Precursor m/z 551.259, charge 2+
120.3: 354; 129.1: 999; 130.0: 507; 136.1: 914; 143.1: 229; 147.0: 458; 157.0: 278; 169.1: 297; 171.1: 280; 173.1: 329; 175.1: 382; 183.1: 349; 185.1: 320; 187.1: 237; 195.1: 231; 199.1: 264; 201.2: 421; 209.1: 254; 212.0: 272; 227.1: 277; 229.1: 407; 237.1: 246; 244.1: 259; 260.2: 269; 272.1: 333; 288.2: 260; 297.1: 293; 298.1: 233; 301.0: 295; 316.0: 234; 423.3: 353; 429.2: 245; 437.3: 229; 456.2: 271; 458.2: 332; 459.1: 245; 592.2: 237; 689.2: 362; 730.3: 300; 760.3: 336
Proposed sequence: EGGGAKLFS[+79.9663]R, probability 99%
PTMs: phosphorylation on S9
Monoisotopic mass: 1100.5016 Da
Share of listed intensity explained: 23%
Protein: Cytokine receptor-like factor 2 (Crlf2, Q8R4S8)
Residues: 105-114
Species: Rattus norvegicus
Order not shown by the fragments: E1-G2, K6-S9
Assignments: y1 = 175.1, imm F = 120.3, b8 or y7-H3PO4 = 760.3, y8^2 = 458.2, y5 = 730.3, b2-H2O = 169.1, b4 = 301.0, y1-H2O = 157.0, b3 or y2-H3PO4 = 244.1, b2 = 187.1

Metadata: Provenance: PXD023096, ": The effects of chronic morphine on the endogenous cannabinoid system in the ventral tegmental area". In terms of species, the sample is from Rattus norvegicus. Experimental condition: strain: Sprague Dawley; material: ventral tegmental area tissue; extract: RIPA lysate, SDS-PAGE in-gel trypsin digest. Mass spectrometer used: Orbitrap Fusion Lumos. Fragment m/z values are accurate only to about 0.5.